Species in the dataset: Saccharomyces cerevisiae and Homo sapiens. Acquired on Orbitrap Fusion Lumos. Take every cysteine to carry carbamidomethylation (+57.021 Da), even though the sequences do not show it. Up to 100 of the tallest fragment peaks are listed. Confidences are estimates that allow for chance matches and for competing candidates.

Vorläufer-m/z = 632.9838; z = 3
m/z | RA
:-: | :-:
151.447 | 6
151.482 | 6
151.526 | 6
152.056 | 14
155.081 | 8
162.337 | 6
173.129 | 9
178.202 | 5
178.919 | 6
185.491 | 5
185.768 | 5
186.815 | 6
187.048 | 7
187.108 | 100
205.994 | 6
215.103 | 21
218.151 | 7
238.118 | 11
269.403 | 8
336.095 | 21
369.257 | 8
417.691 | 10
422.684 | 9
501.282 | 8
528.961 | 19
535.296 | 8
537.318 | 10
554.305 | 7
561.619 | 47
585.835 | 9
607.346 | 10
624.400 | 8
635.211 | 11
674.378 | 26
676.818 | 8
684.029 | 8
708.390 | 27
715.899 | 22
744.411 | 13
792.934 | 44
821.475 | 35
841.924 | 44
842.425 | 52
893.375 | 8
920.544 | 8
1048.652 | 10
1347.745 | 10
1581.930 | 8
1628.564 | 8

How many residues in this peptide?
17 residues.

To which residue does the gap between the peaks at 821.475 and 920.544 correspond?
Gap 99.069: valine (V), residue mass 99.068.

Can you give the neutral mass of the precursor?
Evaluating 3 × (m/z − 1.00728) gives 1895.930 Da.

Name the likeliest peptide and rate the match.
DVPGT(ph)PSDKVITFELAK, probability 98%

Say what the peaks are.
y2 +AK 218.151, y5 +FEL 607.346, y6 +T 708.390, y7 +I 821.475, y8 +V 920.544, y12 1347.745, y12^2 674.378, y15^2 +PGT(ph) 841.924, y15^3 561.619, b2 +DV 215.103, y13-98^2 715.899, y14-98^2 744.411, y15-98^2 792.934, a2 187.108, int PG 155.081, int PGT(ph) 336.095, int PGT(ph)PSD 635.211, y15^2 13C 842.425